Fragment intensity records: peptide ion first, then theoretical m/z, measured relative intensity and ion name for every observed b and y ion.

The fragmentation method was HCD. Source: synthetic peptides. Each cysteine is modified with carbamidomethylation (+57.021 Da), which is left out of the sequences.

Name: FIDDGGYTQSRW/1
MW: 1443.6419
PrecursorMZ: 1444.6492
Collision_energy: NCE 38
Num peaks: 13
205.097 11 y1
261.160 11 b2
361.198 9 y2
376.187 7 b3
448.230 10 y3
576.289 8 y4
605.257 7 b6
677.337 5 y5
840.400 4 y6
897.421 4 y7
954.443 100 y8
1069.470 33 y9
1240.559 7 b11

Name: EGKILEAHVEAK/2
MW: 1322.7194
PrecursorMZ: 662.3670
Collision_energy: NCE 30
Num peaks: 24
147.113 18 y1
218.150 33 y2
315.166 25 b3
347.193 20 y3
428.250 44 b4
439.740 8 b8++
446.261 13 y4
505.287 2 y9++
541.334 11 b5
553.796 10 b10++
569.335 20 y10++
583.320 17 y5
589.314 9 b11++
597.846 18 y11++
654.357 37 y6
670.377 3 b6
741.414 4 b7
783.400 50 y7
878.473 12 b8
896.484 100 y8
977.541 7 b9
1009.568 67 y9
1106.584 13 b10
1177.621 8 b11

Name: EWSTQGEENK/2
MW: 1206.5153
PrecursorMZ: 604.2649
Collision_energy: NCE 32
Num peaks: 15
147.113 9 y1
261.156 30 y2
316.129 12 b2
352.664 3 y6++
390.198 18 y3
403.188 4 y7++
446.704 1 y8++
504.209 1 b4
519.241 9 y4
539.744 1 y9++
576.262 97 y5
704.321 32 y6
805.369 38 y7
892.401 100 y8
1078.480 1 y9

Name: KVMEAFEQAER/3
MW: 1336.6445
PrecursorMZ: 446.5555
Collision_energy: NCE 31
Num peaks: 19
175.119 37 y1
188.103 1 y3++
228.171 2 b2
244.631 1 b4++
252.132 3 y4++
304.162 25 y2
359.211 7 b3
375.199 83 y3
390.188 1 y6++
488.254 18 b4
503.257 100 y4
559.291 80 b5
632.300 67 y5
706.359 33 b6
779.368 8 y6
835.402 9 b7
850.405 2 y7
963.460 1 b8
979.448 1 y8

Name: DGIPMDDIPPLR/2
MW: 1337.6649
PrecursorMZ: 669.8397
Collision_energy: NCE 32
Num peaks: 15
173.056 4 b2
175.119 11 y1
286.140 6 b3
288.203 1 y2
383.193 1 b4
385.256 6 y3
482.309 94 y4
527.273 100 y9++
595.393 31 y5
710.420 14 y6
744.287 1 b7
825.446 48 y7
956.487 25 y8
1053.540 83 y9
1166.624 1 y10

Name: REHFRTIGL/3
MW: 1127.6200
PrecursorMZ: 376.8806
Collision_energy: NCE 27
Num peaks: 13
132.102 27 y1
189.123 14 y2
212.109 9 b3++
286.151 9 b2
363.693 15 b5++
414.217 33 b6++
422.245 2 y7++
423.210 12 b3
470.759 17 b7++
499.270 100 b8++
559.356 8 y5
570.278 2 b4
706.425 14 y6

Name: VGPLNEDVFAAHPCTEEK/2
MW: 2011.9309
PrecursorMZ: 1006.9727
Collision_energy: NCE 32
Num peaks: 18
147.113 3 y1
254.150 10 b3
276.155 3 y2
506.246 8 y4
666.276 4 y5
725.346 4 b7
763.329 100 y6
823.859 8 y14++
900.388 22 y7
928.928 23 y16++
957.439 16 y17++
971.425 22 y8
1042.462 26 y9
1189.531 33 y10
1250.616 11 b12
1288.599 16 y11
1403.626 14 y12
1646.712 12 y14

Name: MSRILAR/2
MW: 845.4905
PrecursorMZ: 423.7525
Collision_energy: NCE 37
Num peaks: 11
175.119 100 y1
219.080 10 b2
246.156 16 y2
314.716 8 y5++
358.232 11 y6++
359.240 37 y3
375.181 35 b3
472.324 58 y4
488.265 19 b4
601.349 29 b5
672.386 23 b6